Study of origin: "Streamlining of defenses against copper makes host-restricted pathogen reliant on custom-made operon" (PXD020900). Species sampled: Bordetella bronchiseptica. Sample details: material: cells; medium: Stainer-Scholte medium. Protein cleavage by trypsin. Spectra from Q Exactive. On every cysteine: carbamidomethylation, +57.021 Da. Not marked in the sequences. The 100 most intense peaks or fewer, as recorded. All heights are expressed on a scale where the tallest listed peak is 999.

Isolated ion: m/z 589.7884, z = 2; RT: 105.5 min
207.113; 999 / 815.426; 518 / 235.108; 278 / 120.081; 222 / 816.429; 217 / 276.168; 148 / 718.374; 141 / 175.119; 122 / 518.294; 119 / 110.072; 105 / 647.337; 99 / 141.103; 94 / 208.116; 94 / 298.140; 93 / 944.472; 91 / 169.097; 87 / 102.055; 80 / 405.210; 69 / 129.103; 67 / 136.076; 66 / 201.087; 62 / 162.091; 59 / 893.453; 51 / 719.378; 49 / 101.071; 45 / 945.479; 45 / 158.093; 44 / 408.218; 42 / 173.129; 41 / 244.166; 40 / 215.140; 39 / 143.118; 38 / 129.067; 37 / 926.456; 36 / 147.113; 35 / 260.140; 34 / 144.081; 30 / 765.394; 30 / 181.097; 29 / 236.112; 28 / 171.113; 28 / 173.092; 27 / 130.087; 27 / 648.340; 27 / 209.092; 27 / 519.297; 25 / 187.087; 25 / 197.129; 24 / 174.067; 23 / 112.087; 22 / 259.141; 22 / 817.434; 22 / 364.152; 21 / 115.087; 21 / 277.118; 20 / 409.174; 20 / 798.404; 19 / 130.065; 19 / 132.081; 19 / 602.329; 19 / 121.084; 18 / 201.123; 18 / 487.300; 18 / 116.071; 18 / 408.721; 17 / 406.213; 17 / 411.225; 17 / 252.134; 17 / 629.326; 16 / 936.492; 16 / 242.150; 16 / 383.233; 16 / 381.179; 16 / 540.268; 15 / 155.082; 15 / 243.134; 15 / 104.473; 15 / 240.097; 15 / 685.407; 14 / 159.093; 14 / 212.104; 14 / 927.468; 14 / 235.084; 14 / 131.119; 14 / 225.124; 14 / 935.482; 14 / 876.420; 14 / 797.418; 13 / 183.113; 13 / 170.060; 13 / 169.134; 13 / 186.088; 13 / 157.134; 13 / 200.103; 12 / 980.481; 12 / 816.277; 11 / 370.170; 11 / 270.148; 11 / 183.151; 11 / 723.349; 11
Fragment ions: y1 = 175.119; y2 = 276.168; y3 = 405.210; y4 = 518.294; y5 = 647.337; y6 = 718.374; y7 = 815.426; y7²⁺ = 408.218; y8 = 944.472; b2 = 235.108; b3 = 364.152; y1-NH3 = 158.093; y2-NH3 = 259.141; y5-H2O = 629.326; y7-H2O = 797.418; y7-NH3 = 798.404; y8-H2O = 926.456; a2 = 207.113; int PA-CO = 141.103; int PA = 169.097; int AE-CO = 173.092; int AE = 201.087; int EI-CO = 215.140; int EI-H2O = 225.124; int EI = 243.134; int FE = 277.118; int EPA = 298.140; int PAEI = 411.225; int PAEIE = 540.268; imm. E = 102.055; imm. R-NH3 = 112.087; imm. F = 120.081; imm. F+i = 121.084; a2+i = 208.116; b2+i = 236.112; y3+i = 406.213; y7²⁺+i = 408.721; y4+i = 519.297; y5+i = 648.340; y6+i = 719.378; y7+i = 816.429; y7+2i = 817.434; y8-H2O+i = 927.468; y8+i = 945.479
Potential peptides:
- SFEPAEIETR - near certain, 99%
Chemical formula: C51H79N13O19; Mass error: +0.6 ppm; Matched intensity: 75%; Protein: Valine--tRNA ligase (valS, Q7WHM6); Protein positions: 19-28